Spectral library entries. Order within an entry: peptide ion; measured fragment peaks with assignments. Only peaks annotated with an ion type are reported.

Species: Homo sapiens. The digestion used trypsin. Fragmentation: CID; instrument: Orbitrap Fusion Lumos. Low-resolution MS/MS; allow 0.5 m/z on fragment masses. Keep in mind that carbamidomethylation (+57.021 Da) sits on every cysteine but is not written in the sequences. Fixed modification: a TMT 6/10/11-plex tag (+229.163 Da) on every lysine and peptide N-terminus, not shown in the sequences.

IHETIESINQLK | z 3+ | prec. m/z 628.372
952.46[6%] "b(6)"
754.88[100%] "b(11)^2"
731.47[37%] "y(4)"
714.39[10%] "y(4)-17"
697.74[21%] "b(10)^2"
618.41[9%] "y(3) 13C"
617.23[48%] "y(3)"
520.61[35%] "b(7)^2"
490.38[17%] "y(2) 13C"
489.40[44%] "y(2)"
477.10[33%] "b(6)^2"
412.58[5%] "b(5)^2"
377.28[17%] "y(1) 13C"
376.28[69%] "y(1)"
366.41[7%] "y(4)^2"
355.89[5%] "b(4)^2"
Estimated confidence: confident

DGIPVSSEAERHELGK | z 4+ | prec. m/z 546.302
798.44[5%] "b(6)"
754.50[15%] "b(12)^2"
736.50[100%] "y(11)^2"
712.37[4%] "b(5) 13C"
711.41[19%] "b(5)"
693.00[36%] "y(10)^2"
685.98[7%] "b(11)^2"
675.52[5%] "y(4)"
649.42[18%] "y(9)^2"
584.86[30%] "y(8)^2"
556.73[12%] "y(13)^3"
516.28[9%] "b(3) 13C"
515.31[74%] "b(3)"
491.34[30%] "y(11)^3"
487.39[5%] "a(3)"
485.03[10%] "y(6)^2"
462.35[11%] "y(10)^3"
434.38[4%] "y(2) 13C"
433.33[26%] "y(2)"
376.33[8%] "y(1)"
306.79[16%] "b(4)^2"
Estimated confidence: confident

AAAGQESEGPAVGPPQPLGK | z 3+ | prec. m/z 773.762
1354.62[18%] "b(13)"
1297.66[16%] "b(12)"
1030.48[7%] "b(9)"
1022.62[56%] "y(8)"
973.43[8%] "b(8)"
965.60[37%] "y(7)"
868.58[6%] "y(6)"
758.38[7%] "b(6) 13C"
757.35[14%] "b(6)"
678.15[62%] "b(13)^2"
673.88[4%] "y(12)^2"
669.10[8%] "b(13)-18^2"
649.64[94%] "b(12)^2"
645.68[14%] "y(11)^2"
644.47[10%] "y(4) 13C"
643.48[22%] "y(4)"
640.56[12%] "b(12)-18^2"
628.37[4%] "b(5)"
599.75[22%] "b(11)^2"
564.57[8%] "b(10)^2"
561.60[9%] "y(9)^2"
512.08[55%] "y(8)^2"
483.53[100%] "y(7)^2"
443.30[4%] "b(3)"
433.34[7%] "y(2)"
Estimated confidence: confident

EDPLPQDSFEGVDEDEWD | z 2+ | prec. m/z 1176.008
1992.81[7%] "y(17)"
1902.93[3%] "b(15)"
1877.71[3%] "y(16)"
1787.69[7%] "b(14)"
1668.51[5%] "y(14) 13C"
1667.56[50%] "y(14)"
1658.69[7%] "b(13)"
1649.61[5%] "y(14)-18"
1544.74[7%] "b(12) 13C"
1543.71[100%] "b(12)"
1444.70[6%] "b(11)"
1442.47[6%] "y(12)"
1387.63[41%] "b(10)"
1258.62[21%] "b(9)"
1240.46[4%] "y(10)"
1111.54[5%] "b(8)"
1093.44[16%] "y(9) or b(8)-18"
964.32[22%] "y(8)"
909.57[7%] "b(6)"
907.27[3%] "y(7)"
808.28[30%] "y(6)"
684.37[44%] "b(4)"
675.24[16%] "y(5)-18"
656.35[7%] "a(4)"
474.18[6%] "b(2)"
Estimated confidence: confident